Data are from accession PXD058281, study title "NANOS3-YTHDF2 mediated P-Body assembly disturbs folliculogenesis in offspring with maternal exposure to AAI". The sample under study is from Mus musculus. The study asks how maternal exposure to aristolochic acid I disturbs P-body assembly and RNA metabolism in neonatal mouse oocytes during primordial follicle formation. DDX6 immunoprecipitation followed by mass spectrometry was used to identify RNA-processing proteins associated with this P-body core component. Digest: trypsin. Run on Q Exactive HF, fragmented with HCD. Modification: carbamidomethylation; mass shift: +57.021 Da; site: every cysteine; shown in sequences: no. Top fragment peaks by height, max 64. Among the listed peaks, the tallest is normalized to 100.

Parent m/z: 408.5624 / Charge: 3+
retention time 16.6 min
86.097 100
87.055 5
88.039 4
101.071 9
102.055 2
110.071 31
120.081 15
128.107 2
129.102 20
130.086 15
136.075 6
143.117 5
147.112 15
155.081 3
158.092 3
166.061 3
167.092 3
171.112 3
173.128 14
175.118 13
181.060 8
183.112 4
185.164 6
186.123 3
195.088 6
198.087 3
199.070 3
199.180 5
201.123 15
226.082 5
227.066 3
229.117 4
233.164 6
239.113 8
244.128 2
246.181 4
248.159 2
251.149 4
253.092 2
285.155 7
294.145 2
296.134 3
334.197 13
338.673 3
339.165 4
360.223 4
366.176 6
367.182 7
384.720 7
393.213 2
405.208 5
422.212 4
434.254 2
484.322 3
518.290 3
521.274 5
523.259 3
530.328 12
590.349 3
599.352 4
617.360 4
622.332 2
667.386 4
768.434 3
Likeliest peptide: QDLVTHGINVK
Estimated probability: 99%
Mods: none
Calculated monoisotopic mass: 1222.6670 Da
Share of listed intensity explained: 72%
Cleavages seen: 7 of 10
Protein's organism: Mus musculus
Neutral mass: 1222.665 Da
Matched peaks:
86.097 100 L/I immonium
87.055 5 N immonium
88.039 4 D immonium
101.071 9 a1
102.055 2 ?
110.071 31 H immonium
120.081 15 ?
128.107 2 ?
129.102 20 y1-H2O
130.086 15 y1-NH3
136.075 6 ?
143.117 5 internal GI-CO
147.112 15 y1
155.081 3 ?
158.092 3 ?
166.061 3 ?
167.092 3 internal HG-CO
171.112 3 internal GI
173.128 14 internal VT-CO
175.118 13 ?
181.060 8 ?
183.112 4 internal VT-H2O
185.164 6 ?
186.123 3 ?
195.088 6 internal HG
198.087 3 ?
199.070 3 ?
199.180 5 ?
201.123 15 internal VT
226.082 5 b2-H2O
227.066 3 b2-NH3
229.117 4 internal DL
233.164 6 ?
239.113 8 internal TH
244.128 2 ?
246.181 4 y2
248.159 2 ?
251.149 4 ?
253.092 2 ?
285.155 7 internal GIN
294.145 2 ?
296.134 3 internal THG
334.197 13 y6++
338.673 3 b6-H2O++
339.165 4 b3-H2O
360.223 4 y3
366.176 6 ?
367.182 7 b7-H2O++
384.720 7 y7++
393.213 2 ?
405.208 5 ?
422.212 4 internal HGIN
434.254 2 y8++
484.322 3 ?
518.290 3 ?
521.274 5 ?
523.259 3 ?
530.328 12 y5
590.349 3 ?
599.352 4 ?
617.360 4 ?
622.332 2 ?
667.386 4 y6
768.434 3 y7